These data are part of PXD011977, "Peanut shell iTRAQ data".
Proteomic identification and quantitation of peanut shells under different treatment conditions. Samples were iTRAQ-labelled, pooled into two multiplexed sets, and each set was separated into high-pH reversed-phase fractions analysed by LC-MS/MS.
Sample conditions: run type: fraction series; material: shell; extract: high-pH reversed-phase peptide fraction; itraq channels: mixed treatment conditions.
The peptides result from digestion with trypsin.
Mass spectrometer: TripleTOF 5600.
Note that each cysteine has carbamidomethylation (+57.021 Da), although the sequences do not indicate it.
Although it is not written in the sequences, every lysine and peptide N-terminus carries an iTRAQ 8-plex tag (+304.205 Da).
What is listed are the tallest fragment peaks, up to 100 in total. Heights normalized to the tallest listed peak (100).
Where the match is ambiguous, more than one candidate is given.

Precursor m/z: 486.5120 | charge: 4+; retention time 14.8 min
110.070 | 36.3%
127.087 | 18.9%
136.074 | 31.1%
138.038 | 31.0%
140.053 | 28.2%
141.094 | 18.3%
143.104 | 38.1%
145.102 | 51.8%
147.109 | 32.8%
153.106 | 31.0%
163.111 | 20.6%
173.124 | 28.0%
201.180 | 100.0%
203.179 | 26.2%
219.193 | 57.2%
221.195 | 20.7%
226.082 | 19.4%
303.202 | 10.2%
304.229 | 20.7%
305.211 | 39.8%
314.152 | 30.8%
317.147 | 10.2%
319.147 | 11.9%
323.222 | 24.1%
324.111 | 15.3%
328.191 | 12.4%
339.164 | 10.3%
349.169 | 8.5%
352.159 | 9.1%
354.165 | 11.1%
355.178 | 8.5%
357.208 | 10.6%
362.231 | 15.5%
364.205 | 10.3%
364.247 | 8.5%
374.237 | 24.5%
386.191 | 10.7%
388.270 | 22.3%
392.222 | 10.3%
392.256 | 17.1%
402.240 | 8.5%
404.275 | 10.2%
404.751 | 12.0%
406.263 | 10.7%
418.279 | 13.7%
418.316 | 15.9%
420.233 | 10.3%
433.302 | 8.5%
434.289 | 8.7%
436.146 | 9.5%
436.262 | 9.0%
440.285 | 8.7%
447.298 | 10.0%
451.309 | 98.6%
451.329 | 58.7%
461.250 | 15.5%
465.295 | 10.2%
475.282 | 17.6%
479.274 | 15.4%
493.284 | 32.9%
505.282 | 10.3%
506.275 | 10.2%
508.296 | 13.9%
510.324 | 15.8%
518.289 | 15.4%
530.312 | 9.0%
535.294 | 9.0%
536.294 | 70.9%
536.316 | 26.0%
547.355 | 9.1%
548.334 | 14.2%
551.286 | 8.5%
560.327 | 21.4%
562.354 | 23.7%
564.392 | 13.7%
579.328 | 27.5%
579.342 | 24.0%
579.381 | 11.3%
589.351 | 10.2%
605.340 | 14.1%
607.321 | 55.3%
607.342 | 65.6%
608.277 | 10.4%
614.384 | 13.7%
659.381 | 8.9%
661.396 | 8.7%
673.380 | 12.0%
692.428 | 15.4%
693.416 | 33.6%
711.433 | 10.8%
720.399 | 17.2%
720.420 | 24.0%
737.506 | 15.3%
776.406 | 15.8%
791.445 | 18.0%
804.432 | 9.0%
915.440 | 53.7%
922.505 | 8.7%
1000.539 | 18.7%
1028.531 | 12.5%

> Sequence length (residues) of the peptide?
13 residues.

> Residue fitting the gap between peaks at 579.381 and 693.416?
The interval measures 114.035 and matches asparagine (N), residue mass 114.043.

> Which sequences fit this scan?
  SSGALAMSLQNQK 0.99

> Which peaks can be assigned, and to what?
305.211 = cleaved tag, 364.247 = a1, 434.289 = y1-NH3, 479.274 = b2, 508.296 = a3, 518.289 = b3-H2O, 536.294 = b3, 562.354 = y2-NH3, 579.342 = a4, 579.381 = y2, 607.342 = b4, 693.416 = y3, 720.420 = b5, 791.445 = b6, 922.505 = b7

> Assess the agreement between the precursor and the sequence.
Calc. m/z 486.5265, error -29.7 ppm.

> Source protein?
Subtilisin-like protease (Ahy_B04g073476, A0A444ZQH8), residues 439 to 451.

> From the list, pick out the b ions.
b2, b3, b4, b5, b6 and b7.